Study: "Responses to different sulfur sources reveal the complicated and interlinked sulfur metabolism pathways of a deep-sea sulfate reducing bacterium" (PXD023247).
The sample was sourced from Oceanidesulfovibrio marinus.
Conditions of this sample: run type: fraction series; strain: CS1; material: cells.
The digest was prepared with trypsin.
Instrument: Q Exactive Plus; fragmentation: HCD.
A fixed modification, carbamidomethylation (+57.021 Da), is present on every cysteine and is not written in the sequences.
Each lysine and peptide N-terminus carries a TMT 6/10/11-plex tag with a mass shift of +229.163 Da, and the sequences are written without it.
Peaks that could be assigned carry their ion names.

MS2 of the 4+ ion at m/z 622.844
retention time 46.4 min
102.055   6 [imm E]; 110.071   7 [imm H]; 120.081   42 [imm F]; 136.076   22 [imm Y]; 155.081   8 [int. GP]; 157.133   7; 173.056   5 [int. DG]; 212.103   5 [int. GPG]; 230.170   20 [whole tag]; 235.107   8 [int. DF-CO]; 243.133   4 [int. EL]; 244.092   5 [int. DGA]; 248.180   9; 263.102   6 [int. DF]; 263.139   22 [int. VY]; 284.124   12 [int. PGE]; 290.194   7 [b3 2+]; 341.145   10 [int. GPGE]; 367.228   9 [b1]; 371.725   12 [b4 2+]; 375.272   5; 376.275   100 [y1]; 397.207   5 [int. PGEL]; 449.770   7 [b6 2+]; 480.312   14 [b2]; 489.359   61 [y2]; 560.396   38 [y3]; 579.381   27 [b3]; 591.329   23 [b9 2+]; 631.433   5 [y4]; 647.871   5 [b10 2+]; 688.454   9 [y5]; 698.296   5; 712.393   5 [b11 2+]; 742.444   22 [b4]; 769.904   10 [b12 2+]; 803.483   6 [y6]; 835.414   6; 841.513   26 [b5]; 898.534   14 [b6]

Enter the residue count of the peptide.
19 residues in total.

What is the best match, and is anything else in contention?
HIVYVGPGELEDFDGAAIK, probability 99%

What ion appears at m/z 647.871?
At m/z 647.871 the ion is b10 2+, which denotes the first 10 residues (HIVYVGPGEL), charge 2+.